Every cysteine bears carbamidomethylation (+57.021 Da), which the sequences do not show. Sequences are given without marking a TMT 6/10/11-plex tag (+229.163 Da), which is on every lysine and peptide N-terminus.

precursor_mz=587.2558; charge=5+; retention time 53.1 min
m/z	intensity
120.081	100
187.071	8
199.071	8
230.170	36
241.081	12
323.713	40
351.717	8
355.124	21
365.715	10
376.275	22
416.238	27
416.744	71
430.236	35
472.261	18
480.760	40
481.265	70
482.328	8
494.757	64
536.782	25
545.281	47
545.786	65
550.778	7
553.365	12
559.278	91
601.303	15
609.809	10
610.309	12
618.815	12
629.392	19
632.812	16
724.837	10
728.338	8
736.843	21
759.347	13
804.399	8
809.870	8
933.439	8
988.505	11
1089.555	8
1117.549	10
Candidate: RIACEEEFS(ph)DS(ph)EEEGEGGRK
Chance of being right: 0.99
Also possible: nothing close
Modified residues: phosphorylation on S9 and phosphorylation on S11
Share of listed intensity explained: 75%
Backbone bonds with an ion: 11 of 19
Protein match: Histone deacetylase 1 (HDAC1, Q13547)
Protein positions: 413-432
Taxon: Homo sapiens
Observed mass: 2931.243 Da
Assignments:
m/z 376.275: y1 +K
m/z 323.713: y4^2 +GGR
m/z 416.744: y6^2 +GE
m/z 481.265: y7^2 +E
m/z 545.786: y8^2 +E
m/z 610.309: y9^2 +E
m/z 365.715: b4^2
m/z 430.236: b5^2 +E
m/z 988.505: b6 +E
m/z 494.757: b6^2
m/z 1117.549: b7 +E
m/z 559.278: b7^2
m/z 632.812: b8^2 +F
m/z 629.392: y4-17
m/z 472.261: y7-18^2
m/z 536.782: y8-18^2
m/z 601.303: y9-18^2
m/z 482.328: b2-17
m/z 553.365: b3-17
m/z 724.837: b10-98^2
m/z 1089.555: a7
m/z 187.071: internal EG
m/z 120.081: imm(F)
m/z 230.170: intact tag

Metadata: The material is from Homo sapiens. Recorded for this sample: strain: KKU-213; material: biliary tract cancer cells; extract: IMAC phosphopeptide enrichment. Proteolytic enzyme: trypsin. Spectra from Q Exactive.